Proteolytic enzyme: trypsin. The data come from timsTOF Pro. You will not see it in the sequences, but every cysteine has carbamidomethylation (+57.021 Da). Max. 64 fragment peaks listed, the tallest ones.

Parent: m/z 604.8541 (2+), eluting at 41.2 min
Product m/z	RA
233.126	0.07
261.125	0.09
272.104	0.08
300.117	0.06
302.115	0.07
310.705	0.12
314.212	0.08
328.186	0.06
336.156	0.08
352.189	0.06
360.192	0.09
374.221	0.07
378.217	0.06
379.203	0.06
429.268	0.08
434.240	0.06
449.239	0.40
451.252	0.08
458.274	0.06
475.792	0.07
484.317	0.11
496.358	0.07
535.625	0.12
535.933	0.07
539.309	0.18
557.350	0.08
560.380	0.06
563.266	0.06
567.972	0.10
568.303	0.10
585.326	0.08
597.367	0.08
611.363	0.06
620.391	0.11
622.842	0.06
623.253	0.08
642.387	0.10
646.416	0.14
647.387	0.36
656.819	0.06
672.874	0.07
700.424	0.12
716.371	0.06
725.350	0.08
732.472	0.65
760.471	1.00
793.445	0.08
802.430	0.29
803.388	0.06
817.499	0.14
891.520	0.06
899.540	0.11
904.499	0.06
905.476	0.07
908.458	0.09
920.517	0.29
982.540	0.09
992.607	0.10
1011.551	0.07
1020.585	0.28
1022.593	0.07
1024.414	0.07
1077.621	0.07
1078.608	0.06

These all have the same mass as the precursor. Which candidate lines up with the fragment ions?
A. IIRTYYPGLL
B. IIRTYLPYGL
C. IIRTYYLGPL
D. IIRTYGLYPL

Select B (IIRTYLPYGL). Matching b and y ions: 5 for A, 10 for B, 5 for C and 6 for D.

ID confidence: 0.99
Peak annotations:
b(6): 760.471
a(6): 732.472
y(4): 449.239
b(5): 647.387
b(8): 1020.585
b(9)²⁺: 539.309
b(4): 484.317
y(8): 982.540
b(7)²⁺: 429.268
b(9): 1077.621
y(3): 352.189
y(9)-NH3: 1078.608